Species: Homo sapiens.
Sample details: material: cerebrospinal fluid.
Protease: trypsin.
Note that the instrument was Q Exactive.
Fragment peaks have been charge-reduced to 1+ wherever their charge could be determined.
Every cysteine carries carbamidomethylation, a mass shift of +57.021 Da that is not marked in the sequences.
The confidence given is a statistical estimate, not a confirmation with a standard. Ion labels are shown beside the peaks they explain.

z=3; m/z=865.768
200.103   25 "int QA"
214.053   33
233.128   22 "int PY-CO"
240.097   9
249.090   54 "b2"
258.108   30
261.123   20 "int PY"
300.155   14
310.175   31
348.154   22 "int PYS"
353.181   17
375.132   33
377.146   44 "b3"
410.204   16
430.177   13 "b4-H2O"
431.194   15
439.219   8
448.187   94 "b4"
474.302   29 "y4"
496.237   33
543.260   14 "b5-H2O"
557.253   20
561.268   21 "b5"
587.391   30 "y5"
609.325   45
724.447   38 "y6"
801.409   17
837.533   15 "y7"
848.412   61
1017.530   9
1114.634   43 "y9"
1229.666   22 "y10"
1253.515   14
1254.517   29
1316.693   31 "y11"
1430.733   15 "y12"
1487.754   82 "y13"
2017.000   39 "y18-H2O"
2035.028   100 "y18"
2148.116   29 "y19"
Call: TM[Oxidation]QALPYSTVGNSN[Deamidated]NYLHLSVLR
Estimated confidence: 0.98
Modifications: oxidation on M2 and deamidation on N14; Molecular formula: C113H179N31O37S; Explained intensity: 65%; From protein: Complement C3 (C3, P01024); Position in protein: 440-462; Protein's organism: Homo sapiens; Order not fixed by the main ion series: T1-M2, P6-V10, N15-Y16, S20-R23